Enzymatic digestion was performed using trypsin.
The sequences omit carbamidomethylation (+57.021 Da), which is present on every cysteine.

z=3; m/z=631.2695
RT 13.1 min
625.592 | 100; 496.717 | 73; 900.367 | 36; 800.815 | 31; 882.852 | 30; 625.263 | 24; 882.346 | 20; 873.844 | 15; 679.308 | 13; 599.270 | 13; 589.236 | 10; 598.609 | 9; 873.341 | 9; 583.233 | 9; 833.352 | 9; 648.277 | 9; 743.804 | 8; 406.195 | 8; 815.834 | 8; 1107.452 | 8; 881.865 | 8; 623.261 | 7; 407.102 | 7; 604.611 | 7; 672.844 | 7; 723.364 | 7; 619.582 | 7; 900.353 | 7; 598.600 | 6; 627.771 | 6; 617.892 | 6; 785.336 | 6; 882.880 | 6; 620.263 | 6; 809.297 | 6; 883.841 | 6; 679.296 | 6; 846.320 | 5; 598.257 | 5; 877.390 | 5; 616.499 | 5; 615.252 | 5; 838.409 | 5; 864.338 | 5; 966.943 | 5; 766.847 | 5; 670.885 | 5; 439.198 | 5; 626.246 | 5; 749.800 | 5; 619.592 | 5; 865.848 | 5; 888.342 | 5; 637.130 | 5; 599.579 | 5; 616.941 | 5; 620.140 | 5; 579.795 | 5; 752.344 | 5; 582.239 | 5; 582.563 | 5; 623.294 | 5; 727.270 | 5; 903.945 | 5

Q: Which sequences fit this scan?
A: KYY[Phospho]LHDDREGEGSDK
Match confidence: probable
Next best: nothing close

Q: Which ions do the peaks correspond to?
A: 406.195 (y4+), 407.102 (internal-YY[Phospho]), 439.198 (y8++), 496.717 (y9++), 598.609 (prec-H3PO4+++), 625.263 (prec-H2O+++), 625.592 (prec-NH3+++), 648.277 (b4+), 679.308 (y12++), 743.804 (b11++), 785.336 (b5+), 800.815 (y13++), 815.834 (b13++), 864.338 (b14-H2O++), 873.341 (b14++), 873.844 (y14-NH3++), 877.390 (y8+), 882.346 (y14++), 882.852 (y14++ isotope), 900.367 (b6+), 1107.452 (y10+)

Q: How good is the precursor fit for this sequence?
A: Theoretical m/z 631.2668; mass error +4.3 ppm.